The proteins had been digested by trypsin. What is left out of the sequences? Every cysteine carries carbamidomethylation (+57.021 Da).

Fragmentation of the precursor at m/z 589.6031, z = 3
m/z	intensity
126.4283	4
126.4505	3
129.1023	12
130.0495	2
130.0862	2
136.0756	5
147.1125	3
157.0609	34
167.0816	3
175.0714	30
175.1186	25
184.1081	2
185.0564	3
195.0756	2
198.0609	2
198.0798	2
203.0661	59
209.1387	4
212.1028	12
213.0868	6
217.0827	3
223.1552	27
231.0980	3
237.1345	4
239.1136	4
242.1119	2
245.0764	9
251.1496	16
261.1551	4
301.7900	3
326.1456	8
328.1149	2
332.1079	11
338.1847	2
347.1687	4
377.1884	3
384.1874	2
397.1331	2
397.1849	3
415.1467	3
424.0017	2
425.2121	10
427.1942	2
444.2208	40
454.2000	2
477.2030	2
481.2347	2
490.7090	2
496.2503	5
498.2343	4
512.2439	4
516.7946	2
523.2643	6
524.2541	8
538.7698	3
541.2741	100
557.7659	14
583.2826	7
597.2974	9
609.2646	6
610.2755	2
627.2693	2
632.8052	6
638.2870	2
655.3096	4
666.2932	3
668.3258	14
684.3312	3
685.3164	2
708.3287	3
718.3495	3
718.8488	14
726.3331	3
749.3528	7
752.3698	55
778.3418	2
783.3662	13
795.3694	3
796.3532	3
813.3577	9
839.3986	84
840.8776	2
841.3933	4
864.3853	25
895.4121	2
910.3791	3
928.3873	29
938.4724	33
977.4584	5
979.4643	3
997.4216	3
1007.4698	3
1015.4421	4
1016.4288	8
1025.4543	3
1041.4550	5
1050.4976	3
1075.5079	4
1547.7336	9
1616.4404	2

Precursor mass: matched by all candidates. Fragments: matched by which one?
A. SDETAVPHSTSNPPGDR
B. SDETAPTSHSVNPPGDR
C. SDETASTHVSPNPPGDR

C, i.e. SDETASTHVSPNPPGDR. Tally of matched b and y ions: 9 for A, 8 for B and 13 for C.

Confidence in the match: high, 99%
Peaks accounted for: 541.2741 is y5; 839.3986 is y8; 203.0661 is b2; 752.3698 is y7; 444.2208 is y4; 938.4724 is y9; 175.0714 is a2; 928.3873 is b9; 175.1186 is y1; 212.1028 is internal PN; 332.1079 is b3; 425.2121 is internal STHV; 245.0764 is internal DE; 326.1456 is internal STH; 524.2541 is y5-NH3; 213.0868 is internal ET-H2O; 523.2643 is y5-H2O; 655.3096 is y6; 347.1687 is y3; 239.1136 is internal TH; 237.1345 is internal HV; 1015.4421 is b10; 209.1387 is internal HV-CO; 231.0980 is internal ET; 185.0564 is b2-H2O; 997.4216 is b10-H2O; 415.1467 is b4-H2O; 217.0827 is internal DE-CO; 397.1849 is internal ASTH; 910.3791 is b9-H2O; 718.3495 is y14²⁺; 338.1847 is internal THV; 184.1081 is internal PN-CO; 638.2870 is y6-NH3; 427.1942 is y4-NH3